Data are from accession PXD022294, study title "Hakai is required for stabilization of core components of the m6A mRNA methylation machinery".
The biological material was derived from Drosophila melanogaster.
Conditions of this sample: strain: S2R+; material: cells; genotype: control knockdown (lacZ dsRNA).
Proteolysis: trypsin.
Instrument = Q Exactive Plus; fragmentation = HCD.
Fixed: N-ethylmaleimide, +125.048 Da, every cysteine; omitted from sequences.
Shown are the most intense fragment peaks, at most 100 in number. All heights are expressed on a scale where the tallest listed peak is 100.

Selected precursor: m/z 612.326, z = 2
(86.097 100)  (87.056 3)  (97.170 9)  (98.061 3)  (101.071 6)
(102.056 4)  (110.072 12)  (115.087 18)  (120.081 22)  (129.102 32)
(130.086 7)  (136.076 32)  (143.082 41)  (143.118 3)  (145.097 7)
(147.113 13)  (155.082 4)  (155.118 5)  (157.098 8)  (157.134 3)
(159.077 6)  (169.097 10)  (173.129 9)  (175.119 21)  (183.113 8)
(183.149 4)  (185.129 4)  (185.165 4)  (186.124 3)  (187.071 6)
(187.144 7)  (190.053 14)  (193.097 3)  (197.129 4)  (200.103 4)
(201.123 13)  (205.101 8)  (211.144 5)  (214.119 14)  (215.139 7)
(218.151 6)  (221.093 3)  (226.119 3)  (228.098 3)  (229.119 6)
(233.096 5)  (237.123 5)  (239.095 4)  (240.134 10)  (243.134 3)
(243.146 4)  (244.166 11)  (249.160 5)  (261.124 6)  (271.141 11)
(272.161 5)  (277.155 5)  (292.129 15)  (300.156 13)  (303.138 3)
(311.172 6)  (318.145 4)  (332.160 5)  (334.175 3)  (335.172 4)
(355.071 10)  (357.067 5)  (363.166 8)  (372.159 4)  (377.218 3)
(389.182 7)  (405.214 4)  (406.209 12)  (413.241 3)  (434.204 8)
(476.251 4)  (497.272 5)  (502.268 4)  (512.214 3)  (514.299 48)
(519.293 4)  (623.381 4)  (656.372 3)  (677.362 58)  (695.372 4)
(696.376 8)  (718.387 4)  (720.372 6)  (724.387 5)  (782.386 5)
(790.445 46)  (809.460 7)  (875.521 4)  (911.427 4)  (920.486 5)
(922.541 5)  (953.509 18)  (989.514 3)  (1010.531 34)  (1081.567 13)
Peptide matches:
1. AAAGYLYPLER	0.99
Mods: none
Formula: C57H86N14O16
Calculated monoisotopic mass: 1222.6346 Da
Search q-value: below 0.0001
Organism: Drosophila melanogaster
Measured neutral mass: 1222.637 Da
Stretches of unproven order: P8-L9
Labelled peaks: 86.097 [L/I immonium] | 102.056 [E immonium] | 115.087 [a2] | 136.076 [Y immonium] | 143.082 [b2] | 175.119 [y1] | 183.149 [PL-28 internal] | 186.124 [a3] | 193.097 [GY-28 internal] | 200.103 [AAG internal] | 211.144 [PL internal] | 214.119 [b3] | 215.139 [LE-28 internal] | 221.093 [GY internal] | 243.134 [LE internal] | 243.146 [a4] | 249.160 [YL-28 internal] | 261.124 [YP internal] | 271.141 [b4] | 277.155 [YL internal] | 292.129 [AGY internal] | 334.175 [GYL internal] | 363.166 [AAGY internal] | 405.214 [AGYL internal] | 406.209 [a5] | 434.204 [b5] | 497.272 [y4-17] | 514.299 [y4] | 677.362 [y5] | 790.445 [y6] | 920.486 [b9] | 953.509 [y7] | 1010.531 [y8] | 1081.567 [y9]